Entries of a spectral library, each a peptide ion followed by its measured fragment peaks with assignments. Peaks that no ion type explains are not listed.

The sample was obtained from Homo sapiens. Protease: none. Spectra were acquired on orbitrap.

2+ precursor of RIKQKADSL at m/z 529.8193
peak 84.081 / 2 = imm(K-NH3)
peak 86.097 / 1 = imm(L/I)
peak 219.134 / 1 = y2
peak 455.266 / 1 = b8-H2O^2
peak 526.346 / 1 = b4
peak 533.295 / 1 = y5
peak 654.441 / 4 = b5
peak 707.463 / 4 = b6-H2O
peak 725.478 / 5 = b6
peak 822.496 / 1 = b7-H2O
peak 840.505 / 17 = b7
peak 927.536 / 11 = b8
peak 1058.631 / 100 = parent
Certainty: 99%